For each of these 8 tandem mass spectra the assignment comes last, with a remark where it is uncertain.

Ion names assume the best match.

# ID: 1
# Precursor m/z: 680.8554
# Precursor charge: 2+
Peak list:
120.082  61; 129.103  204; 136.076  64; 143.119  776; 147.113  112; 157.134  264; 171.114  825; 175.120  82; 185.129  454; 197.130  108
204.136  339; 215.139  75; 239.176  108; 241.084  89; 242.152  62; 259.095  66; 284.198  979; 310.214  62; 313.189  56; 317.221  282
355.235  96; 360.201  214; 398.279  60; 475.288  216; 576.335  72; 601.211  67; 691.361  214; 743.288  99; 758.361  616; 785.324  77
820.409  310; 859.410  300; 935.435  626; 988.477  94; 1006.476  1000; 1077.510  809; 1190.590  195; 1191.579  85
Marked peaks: y1 = 147.113; y2 = 204.136; y3 = 317.221; y5 = 475.288; y6 = 576.335; y7 = 691.361; y8 = 820.409; y9 = 935.435; y10 = 1006.476; y11 = 1077.510; y12 = 1190.590; b2 = 171.114; b3 = 284.198; b4 = 355.235; y1-H2O = 129.103; y10-H2O = 988.477; a2 = 143.119; int LA-CO = 157.134; int LA = 185.129; int TI-H2O = 197.130; int TI = 215.139
First choice: GILAADES(fo)TGTIGK [0.85]; alternatively another sequence or form [0.15]

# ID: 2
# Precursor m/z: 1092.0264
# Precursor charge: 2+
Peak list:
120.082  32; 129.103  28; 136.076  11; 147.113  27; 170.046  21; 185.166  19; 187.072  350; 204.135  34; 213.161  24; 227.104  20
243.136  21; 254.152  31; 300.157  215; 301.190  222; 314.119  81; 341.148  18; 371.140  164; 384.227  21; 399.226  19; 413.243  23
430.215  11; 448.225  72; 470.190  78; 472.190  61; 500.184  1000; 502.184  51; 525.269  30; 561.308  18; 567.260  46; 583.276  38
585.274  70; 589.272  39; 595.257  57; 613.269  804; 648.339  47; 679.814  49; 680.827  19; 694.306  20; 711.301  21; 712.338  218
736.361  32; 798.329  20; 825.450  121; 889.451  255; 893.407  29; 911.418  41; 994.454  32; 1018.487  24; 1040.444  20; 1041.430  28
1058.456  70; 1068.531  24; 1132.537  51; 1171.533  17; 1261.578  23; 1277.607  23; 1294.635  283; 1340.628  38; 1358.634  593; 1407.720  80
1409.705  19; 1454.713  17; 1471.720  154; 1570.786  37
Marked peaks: y1 = 147.113; y2 = 204.135; y3 = 301.190; y4 = 448.225; y5 = 561.308; y6 = 648.339; y9 = 889.451; y10 = 1018.487; y11 = 1132.537; y12 = 1261.578; y13 = 1358.634; y13^2+ = 679.814; y14 = 1471.720; y14^2+ = 736.361; y15 = 1570.786; b3 = 314.119; b4 = 371.140; b5 = 500.184; b6 = 613.269; b7 = 712.338; y1-H2O = 129.103; y4-CH4SO = 384.227; y4-H2O = 430.215; y9-CH4SO = 825.450; y11-CH4SO = 1068.531; y13-CH4SO = 1294.635; y13-H2O = 1340.628; y14-CH4SO = 1407.720; b6-H2O = 595.257; a5 = 472.190; a6 = 585.274; int LV-CO = 185.166; int GE = 187.072; int LV = 213.161; int PE = 227.104; int EL = 243.136; int LGE = 300.157; int PEN = 341.148; int GELV = 399.226; int LGEL = 413.243; int PENE = 470.190; int PGSSIM(ox) = 589.272
First choice: C(pyrocam)GLGELVLPENEPGSSIM(ox)PGK [0.70]; alternatively another sequence or form [0.30]

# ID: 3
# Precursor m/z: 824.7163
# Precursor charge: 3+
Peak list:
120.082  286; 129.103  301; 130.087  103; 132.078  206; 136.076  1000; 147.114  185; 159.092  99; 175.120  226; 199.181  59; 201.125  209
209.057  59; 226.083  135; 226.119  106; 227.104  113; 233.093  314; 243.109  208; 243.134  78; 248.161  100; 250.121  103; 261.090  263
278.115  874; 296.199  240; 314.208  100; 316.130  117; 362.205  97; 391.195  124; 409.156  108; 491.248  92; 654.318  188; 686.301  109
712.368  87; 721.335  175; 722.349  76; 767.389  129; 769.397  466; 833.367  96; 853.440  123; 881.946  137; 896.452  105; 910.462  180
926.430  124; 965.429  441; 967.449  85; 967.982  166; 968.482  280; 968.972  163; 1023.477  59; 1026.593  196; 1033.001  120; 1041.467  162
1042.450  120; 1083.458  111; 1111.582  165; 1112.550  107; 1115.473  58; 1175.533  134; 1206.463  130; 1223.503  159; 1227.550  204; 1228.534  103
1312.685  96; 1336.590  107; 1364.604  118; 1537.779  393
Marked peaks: y1 = 147.114; y2 = 248.161; y3 = 362.205; y4 = 491.248; y5 = 654.318; y6 = 767.389; y9 = 1111.582; y13 = 1537.779; y13^2+ = 769.397; y15^2+ = 853.440; y16^2+ = 881.946; y17^2+ = 910.462; y18^2+ = 967.982; b2 = 278.115; b3 = 409.156; y1-H2O = 129.103; y1-NH3 = 130.087; y19-H2O^2+ = 1023.477; b2-NH3 = 261.090; a2 = 250.121; int SI = 201.125; int GPA = 226.119; int PE = 227.104; imm Y = 136.076; y18^2+ iso1 = 968.482
First choice: YNMEN(deam)GGPAPESITDKIYENTK [0.99]

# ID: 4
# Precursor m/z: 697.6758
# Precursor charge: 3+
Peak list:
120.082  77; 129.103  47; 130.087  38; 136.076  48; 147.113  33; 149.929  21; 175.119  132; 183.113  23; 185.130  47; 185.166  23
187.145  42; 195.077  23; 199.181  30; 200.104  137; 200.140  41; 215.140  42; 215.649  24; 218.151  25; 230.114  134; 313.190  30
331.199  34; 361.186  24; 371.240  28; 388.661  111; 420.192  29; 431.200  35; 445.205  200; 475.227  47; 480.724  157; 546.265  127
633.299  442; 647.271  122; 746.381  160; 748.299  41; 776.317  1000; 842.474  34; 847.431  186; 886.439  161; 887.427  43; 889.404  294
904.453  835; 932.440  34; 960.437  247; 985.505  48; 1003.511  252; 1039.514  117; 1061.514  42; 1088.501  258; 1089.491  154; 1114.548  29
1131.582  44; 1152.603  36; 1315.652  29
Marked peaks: y1 = 175.119; y3 = 361.186; y4 = 475.227; y5 = 546.265; y6 = 633.299; y7 = 746.381; y8 = 847.431; y9 = 904.453; y10 = 1003.511; y11 = 1131.582; b4 = 431.200; b6 = 647.271; b7 = 776.317; b8 = 889.404; b9 = 960.437; b10 = 1088.501; y9-H2O = 886.439; y9-NH3 = 887.427; y10-H2O = 985.505; y11-NH3 = 1114.548; a9 = 932.440; int IS(-h2o) = 183.113; int IA = 185.130; int TI-CO = 187.145; int AQ = 200.104; int TI = 215.140; int IAQ = 313.190
First choice: M(ox)IS(-h2o)TSEEIAQVGTISANGER [0.20]; alternatively M(ox)ISTSE(-h2o)EIAQVGTISANGER [0.20]; alternatively M(ox)IST(-h2o)SEEIAQVGTISANGER [0.20]; alternatively M(ox)ISTS(-h2o)EEIAQVGTISANGER [0.20]; alternatively another sequence or form [0.20]

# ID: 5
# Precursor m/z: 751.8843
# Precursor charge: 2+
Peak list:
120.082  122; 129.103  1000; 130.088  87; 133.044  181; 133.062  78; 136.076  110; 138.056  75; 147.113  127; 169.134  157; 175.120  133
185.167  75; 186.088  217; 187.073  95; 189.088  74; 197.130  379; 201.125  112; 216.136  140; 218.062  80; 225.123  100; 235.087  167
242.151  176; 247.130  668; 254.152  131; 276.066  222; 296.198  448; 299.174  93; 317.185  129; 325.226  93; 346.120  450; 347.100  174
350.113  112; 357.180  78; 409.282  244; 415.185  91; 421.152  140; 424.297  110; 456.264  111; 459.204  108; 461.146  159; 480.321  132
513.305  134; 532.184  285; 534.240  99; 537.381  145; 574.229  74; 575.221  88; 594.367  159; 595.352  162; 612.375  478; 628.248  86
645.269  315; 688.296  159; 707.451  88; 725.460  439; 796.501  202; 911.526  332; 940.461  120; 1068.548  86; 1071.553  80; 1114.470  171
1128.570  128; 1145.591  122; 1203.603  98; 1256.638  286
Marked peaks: y2 = 247.130; b2 = 189.088; b3 = 317.185; b5 = 513.305; b6 = 612.375; b7 = 725.460; b8 = 796.501; b9 = 911.526; b9^2+ = 456.264; b10 = 1071.553; b11 = 1128.570; b12 = 1256.638; y3-H2O = 357.180; y4-NH3 = 415.185; y5-H2O = 574.229; y5-NH3 = 575.221; b3-H2O = 299.174; b6-H2O = 594.367; b6-NH3 = 595.352; b7-H2O = 707.451; int PVV = 296.198; int KPV = 325.226; int C(cam)GQ = 346.120; int PVVI = 409.282; int KPVV = 424.297; int C(cam)GQI = 459.204; int DC(cam)GQ = 461.146; int PVVIA = 480.321; imm C(cam) = 133.044
First choice: TSKPVVIADC(cam)GQIS(fo) [0.90]

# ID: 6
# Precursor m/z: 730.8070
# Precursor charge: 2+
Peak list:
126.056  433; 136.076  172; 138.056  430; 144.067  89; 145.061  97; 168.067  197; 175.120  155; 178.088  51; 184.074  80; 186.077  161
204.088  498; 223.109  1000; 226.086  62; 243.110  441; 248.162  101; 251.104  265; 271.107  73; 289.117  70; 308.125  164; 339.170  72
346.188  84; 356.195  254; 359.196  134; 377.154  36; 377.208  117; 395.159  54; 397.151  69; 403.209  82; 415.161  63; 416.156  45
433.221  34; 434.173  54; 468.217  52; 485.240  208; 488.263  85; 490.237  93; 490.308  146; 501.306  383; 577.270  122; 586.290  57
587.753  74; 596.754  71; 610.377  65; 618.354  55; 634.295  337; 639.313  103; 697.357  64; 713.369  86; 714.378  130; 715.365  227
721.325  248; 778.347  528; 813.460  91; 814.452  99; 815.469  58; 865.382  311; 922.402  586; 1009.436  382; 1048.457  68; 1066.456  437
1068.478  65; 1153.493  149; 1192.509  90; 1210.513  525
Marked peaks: y1 = 175.120; y3 = 346.188; y4 = 433.221; y5 = 490.237; y6 = 577.270; y7 = 634.295; y8 = 721.325; y9 = 778.347; y10 = 865.382; y11 = 922.402; y12 = 1009.436; y13 = 1066.456; y14 = 1153.493; y15 = 1210.513; b2 = 251.104; b3 = 308.125; b4 = 395.159; y15-H2O = 1192.509; y15-H2O^2+ = 596.754; b5-H2O = 434.173; a2 = 223.109; int GS = 145.061; int GSGS = 289.117; imm Y = 136.076
First choice: SYGSGSGSGSGSGSGNR [0.99]

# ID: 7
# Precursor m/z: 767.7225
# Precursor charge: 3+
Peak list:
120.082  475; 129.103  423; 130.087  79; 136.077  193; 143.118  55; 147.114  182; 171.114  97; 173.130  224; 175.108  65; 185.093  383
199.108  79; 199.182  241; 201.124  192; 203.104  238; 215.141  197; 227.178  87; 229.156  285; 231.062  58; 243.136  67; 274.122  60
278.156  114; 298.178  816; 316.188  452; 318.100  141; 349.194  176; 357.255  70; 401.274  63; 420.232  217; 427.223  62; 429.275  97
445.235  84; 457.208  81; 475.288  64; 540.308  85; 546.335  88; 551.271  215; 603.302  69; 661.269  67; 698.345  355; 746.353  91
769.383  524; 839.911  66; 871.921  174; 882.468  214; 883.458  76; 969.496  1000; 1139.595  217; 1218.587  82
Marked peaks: y1 = 147.114; y2 = 278.156; y3 = 349.194; y4 = 420.232; y5 = 551.271; y6 = 698.345; y7 = 769.383; y8 = 882.468; y9 = 969.496; y11 = 1139.595; y17^2+ = 871.921; b2 = 203.104; b3 = 316.188; b4 = 429.275; b12 = 1218.587; y1-H2O = 129.103; y1-NH3 = 130.087; b2-H2O = 185.093; b3-H2O = 298.178; b5-H2O = 540.308; a2 = 175.108; int GI-CO = 143.118; int GI = 171.114; int IS-CO = 173.130; int PT = 199.108; int LI-CO = 199.182; int IS = 201.124; int TL = 215.141; int LI = 227.178; int IE = 243.136; int PTSGN = 457.208; imm F = 120.082
First choice: TTLIEPTSGNM(ox)GISLAFMAAMK isolated at M+1 [0.98]

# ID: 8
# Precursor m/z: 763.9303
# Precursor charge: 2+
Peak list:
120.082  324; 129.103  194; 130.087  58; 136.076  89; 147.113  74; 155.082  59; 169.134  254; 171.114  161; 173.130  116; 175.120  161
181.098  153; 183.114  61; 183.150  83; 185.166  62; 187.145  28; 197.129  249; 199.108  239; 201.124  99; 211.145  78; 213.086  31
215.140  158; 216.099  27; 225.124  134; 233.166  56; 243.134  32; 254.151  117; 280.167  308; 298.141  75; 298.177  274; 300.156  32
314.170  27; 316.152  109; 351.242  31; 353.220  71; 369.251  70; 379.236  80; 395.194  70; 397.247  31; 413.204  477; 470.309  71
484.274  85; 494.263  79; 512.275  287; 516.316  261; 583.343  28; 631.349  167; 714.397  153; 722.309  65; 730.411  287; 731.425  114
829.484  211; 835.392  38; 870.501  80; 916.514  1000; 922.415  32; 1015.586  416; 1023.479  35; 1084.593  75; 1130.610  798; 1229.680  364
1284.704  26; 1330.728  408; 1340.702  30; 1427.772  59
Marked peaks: y1 = 175.120; y4 = 516.316; y5 = 631.349; y6 = 730.411; y7 = 829.484; y8 = 916.514; y9 = 1015.586; y10 = 1130.610; y11 = 1229.680; y12 = 1330.728; y13 = 1427.772; y13^2+ = 714.397; b2 = 197.129; b3 = 298.177; b4 = 397.247; b5 = 512.275; b3-H2O = 280.167; b4-H2O = 379.236; b5-H2O = 494.263; a2 = 169.134; a4 = 369.251; int PT-CO = 171.114; int TV-CO = 173.130; int PT-H2O = 181.098; int TV-H2O = 183.114; int PT = 199.108; int TV = 201.124; int LT(fo)-CO = 215.140; int LT(fo)-H2O = 225.124; int LT(fo) = 243.134; int TVD-H2O = 298.141; int VDV = 314.170; int TVD = 316.152; int PTVD = 413.204
First choice: VPTVDVSVVDLT(fo)VR [0.85]; alternatively another sequence or form [0.15]

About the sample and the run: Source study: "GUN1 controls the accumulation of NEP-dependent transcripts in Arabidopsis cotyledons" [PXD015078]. The sample was sourced from Arabidopsis thaliana. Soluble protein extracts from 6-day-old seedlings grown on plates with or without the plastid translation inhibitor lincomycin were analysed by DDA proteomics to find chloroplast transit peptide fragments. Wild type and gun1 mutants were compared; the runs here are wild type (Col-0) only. Digestion was done with trypsin. Which instrument? Q Exactive.